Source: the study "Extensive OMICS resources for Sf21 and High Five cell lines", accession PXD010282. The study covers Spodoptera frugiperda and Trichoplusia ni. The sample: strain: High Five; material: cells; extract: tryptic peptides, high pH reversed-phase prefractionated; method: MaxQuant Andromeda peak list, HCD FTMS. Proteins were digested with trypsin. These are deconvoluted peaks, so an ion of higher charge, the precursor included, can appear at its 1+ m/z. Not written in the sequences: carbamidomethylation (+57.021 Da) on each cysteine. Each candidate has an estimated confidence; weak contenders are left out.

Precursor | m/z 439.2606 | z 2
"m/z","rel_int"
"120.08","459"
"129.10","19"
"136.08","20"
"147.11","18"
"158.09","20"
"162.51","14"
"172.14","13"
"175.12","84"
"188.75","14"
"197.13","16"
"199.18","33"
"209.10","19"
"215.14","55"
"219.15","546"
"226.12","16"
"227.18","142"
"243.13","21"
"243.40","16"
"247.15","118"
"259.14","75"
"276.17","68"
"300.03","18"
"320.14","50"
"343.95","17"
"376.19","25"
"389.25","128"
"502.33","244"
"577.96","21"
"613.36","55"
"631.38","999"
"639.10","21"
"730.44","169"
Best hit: FVEIITR
Conf.: 99%
Mods: none; Formula: C41H68N10O11; Precursor mass error: -0.3 ppm; Intensity explained: 92%; Precursor neutral mass: 876.507 Da; Cleavage: one end was not made by the enzyme
Annotated peaks: 631.38: y5; 219.15: a2; 120.08: immonium F; 502.33: y4; 730.44: y6; 227.18: internal II; 389.25: y3; 247.15: b2; 175.12: y1; 259.14: y2-NH3; 276.17: y2; 215.14: internal IT; 613.36: y5-H2O; 199.18: internal II-CO; 376.19: b3; 243.13: internal EI; 158.09: y1-NH3; 197.13: internal IT-H2O